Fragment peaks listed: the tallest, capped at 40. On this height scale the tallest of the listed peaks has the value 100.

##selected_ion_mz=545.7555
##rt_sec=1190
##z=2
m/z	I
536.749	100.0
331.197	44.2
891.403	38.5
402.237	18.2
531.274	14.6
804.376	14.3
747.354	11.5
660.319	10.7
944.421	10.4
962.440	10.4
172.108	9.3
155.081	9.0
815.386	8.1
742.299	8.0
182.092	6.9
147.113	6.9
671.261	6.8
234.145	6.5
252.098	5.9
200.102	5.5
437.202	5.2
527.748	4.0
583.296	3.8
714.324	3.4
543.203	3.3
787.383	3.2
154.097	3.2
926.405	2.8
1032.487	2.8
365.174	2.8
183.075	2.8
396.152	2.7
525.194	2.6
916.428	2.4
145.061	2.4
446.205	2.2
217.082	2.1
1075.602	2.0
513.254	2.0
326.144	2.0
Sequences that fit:
1) QASGSEEAPSK | confident
Protein: Peptidyl-prolyl cis-trans isomerase (At1g26550, A0A178WE75); Species: Arabidopsis thaliana; Measured neutral mass: 1089.496 Da; Order not fixed by the main ion series: none
Peaks accounted for: 536.749 = prec-H2O++, 331.197 = y3, 891.403 = y9, 402.237 = y4, 531.274 = y5, 804.376 = y8, 747.354 = y7, 660.319 = y6, 944.421 = y10-H2O, 962.440 = y10, 172.108 = a2, 742.299 = b8-H2O, 182.092 = b2-H2O, 147.113 = y1, 671.261 = b7-H2O, 234.145 = y2, 200.102 = b2, 437.202 = y9-H2O++, 543.203 = b6-NH3, 365.174 = y7-H2O++, 183.075 = b2-NH3, 145.061 = int. SG, 446.205 = y9++, 217.082 = int. SE, 326.144 = b4-H2O

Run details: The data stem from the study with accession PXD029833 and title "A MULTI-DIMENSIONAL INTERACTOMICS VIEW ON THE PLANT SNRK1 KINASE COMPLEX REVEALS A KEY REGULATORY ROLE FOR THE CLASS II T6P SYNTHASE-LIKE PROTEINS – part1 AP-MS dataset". This one is from Arabidopsis thaliana. The protease used was trypsin.